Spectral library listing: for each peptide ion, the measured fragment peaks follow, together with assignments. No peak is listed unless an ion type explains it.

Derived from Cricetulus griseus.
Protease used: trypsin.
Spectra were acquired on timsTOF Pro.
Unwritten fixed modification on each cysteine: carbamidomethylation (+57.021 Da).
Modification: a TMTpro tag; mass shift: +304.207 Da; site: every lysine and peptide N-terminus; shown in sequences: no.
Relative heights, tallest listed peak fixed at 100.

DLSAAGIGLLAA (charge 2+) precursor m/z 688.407
-----
m_z 157.13, abundance 5, ion internal-LA-CO
m_z 161.09, abundance 3, ion y2
m_z 185.13, abundance 2, ion internal-LA
m_z 420.24, abundance 7, ion b1
m_z 505.33, abundance 1, ion a2
m_z 533.33, abundance 5, ion b2
m_z 602.35, abundance 9, ion b3-H2O
m_z 620.35, abundance 13, ion b3
m_z 663.40, abundance 2, ion a4
m_z 673.38, abundance 6, ion b4-H2O
m_z 691.39, abundance 26, ion b4
m_z 734.43, abundance 3, ion a5
m_z 744.43, abundance 2, ion b5-H2O
m_z 762.43, abundance 26, ion b5
m_z 801.44, abundance 4, ion b6-H2O
m_z 819.45, abundance 100, ion b6
m_z 904.54, abundance 4, ion a7
m_z 932.54, abundance 9, ion b7
m_z 989.56, abundance 45, ion b8
m_z 1074.64, abundance 2, ion a9
m_z 1084.63, abundance 2, ion b9-H2O
m_z 1102.64, abundance 5, ion b9
-----
Match probability: 0.99

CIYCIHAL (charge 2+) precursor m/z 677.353
-----
m_z 110.07, abundance 100, ion Imm-H
m_z 136.08, abundance 59, ion Imm-Y
m_z 340.20, abundance 10, ion y3
m_z 437.25, abundance 5, ion a1
m_z 453.28, abundance 2, ion y4
m_z 465.25, abundance 16, ion b1
m_z 550.33, abundance 4, ion a2
m_z 578.33, abundance 36, ion b2
m_z 668.85, abundance 2, ion parent-NH3++
m_z 713.40, abundance 4, ion a3
m_z 741.39, abundance 55, ion b3
m_z 873.43, abundance 22, ion a4
m_z 901.42, abundance 64, ion b4
m_z 986.51, abundance 10, ion a5
m_z 1014.50, abundance 21, ion b5
m_z 1123.58, abundance 9, ion a6
m_z 1151.59, abundance 7, ion b6
m_z 1222.60, abundance 4, ion b7
-----
Match probability: 0.99

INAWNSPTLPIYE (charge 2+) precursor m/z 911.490
-----
m_z 136.08, abundance 100, ion Imm-Y
m_z 159.09, abundance 51, ion Imm-W
m_z 311.12, abundance 15, ion y2
m_z 521.26, abundance 54, ion y4
m_z 532.34, abundance 6, ion b2
m_z 603.38, abundance 28, ion b3
m_z 634.34, abundance 15, ion y5
m_z 789.46, abundance 19, ion b4
m_z 903.50, abundance 33, ion b5
m_z 972.52, abundance 14, ion b6-H2O
m_z 990.53, abundance 46, ion b6
m_z 1170.63, abundance 30, ion b8-H2O
m_z 1188.63, abundance 10, ion b8
m_z 1283.70, abundance 7, ion b9-H2O
m_z 1301.72, abundance 15, ion b9
m_z 1398.79, abundance 16, ion b10
-----
Match probability: 0.99